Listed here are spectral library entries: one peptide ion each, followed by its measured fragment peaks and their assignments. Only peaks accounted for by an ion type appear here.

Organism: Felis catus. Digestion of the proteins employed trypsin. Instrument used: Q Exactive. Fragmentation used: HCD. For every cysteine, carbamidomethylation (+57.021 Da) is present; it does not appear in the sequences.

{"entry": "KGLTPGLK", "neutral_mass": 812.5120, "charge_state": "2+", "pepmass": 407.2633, "peak_mz": [101.11, 129.10, 130.09, 147.11, 169.10, 186.12, 260.20, 282.18, 398.75, 414.27, 515.32, 554.33, 628.40, 639.42, 667.42, 685.42], "rel": [1.2, 100.0, 11.6, 14.4, 1.4, 1.7, 1.8, 1.1, 18.9, 22.9, 4.6, 1.4, 1.9, 1.6, 4.2, 24.0], "annotation": ["a1", "y1-H2O", "y1-NH3", "y1", "b2-NH3", "b2", "y2", "b3-NH3", "parent-NH3(2+)", "y4", "y5", "b6", "y6", "a7", "b7", "y7"]}
Confidence: confident

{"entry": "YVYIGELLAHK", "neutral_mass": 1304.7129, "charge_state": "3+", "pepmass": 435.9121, "peak_mz": [102.06, 110.07, 129.10, 130.09, 136.08, 147.11, 187.07, 209.10, 235.14, 249.16, 263.14, 266.16, 277.15, 284.17, 300.15, 322.19, 355.21, 440.77, 468.29, 581.38, 749.43, 767.44, 880.52], "rel": [2.2, 7.5, 6.6, 2.2, 100.0, 4.2, 1.3, 5.6, 37.1, 30.1, 10.3, 4.9, 4.6, 9.3, 2.3, 2.9, 7.8, 2.4, 6.9, 4.7, 1.4, 24.6, 4.7], "annotation": ["imm. E", "imm. H", "y1-H2O", "y1-NH3", "imm. Y", "y1", "internal GE", "internal AH", "a2", "internal YI-CO", "b2", "y2-H2O", "internal YI", "y2", "internal IGE", "internal LAH", "y3", "y8(2+)", "y4", "y5", "y7-H2O", "y7", "y8"]}
Confidence: confident

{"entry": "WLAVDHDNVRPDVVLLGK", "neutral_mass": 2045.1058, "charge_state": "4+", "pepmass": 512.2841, "peak_mz": [110.07, 129.10, 130.09, 143.12, 147.11, 157.13, 159.09, 171.11, 185.13, 186.12, 187.11, 204.13, 272.18, 317.22, 430.30, 487.94, 508.03, 508.28, 526.29, 526.62, 559.31, 582.99, 620.68, 621.02, 662.88, 701.33, 731.41, 750.87, 788.93, 838.46], "rel": [22.6, 49.5, 27.1, 27.6, 38.9, 15.8, 100.0, 10.3, 19.6, 25.5, 7.4, 65.2, 48.4, 24.3, 11.2, 19.9, 11.7, 22.4, 14.0, 14.9, 20.2, 46.5, 17.6, 30.2, 17.9, 13.4, 19.4, 9.6, 25.8, 11.3], "annotation": ["imm. H", "y1-H2O", "y1-NH3", "internal AV-CO", "y1", "internal LA-CO", "imm. W", "internal AV", "internal LA", "y2-H2O", "y2-NH3", "y2", "a2", "y3", "y4", "y13(3+)", "parent-NH3(4+)", "parent-NH3(4+) 13C", "y14(3+)", "y14(3+) 13C", "y15(3+)", "y16(3+)", "y17(3+)", "y17(3+) 13C", "y12(2+)", "b12-NH3(2+)", "y13(2+)", "b13-NH3(2+)", "y14(2+)", "y15(2+)"]}
Confidence: confident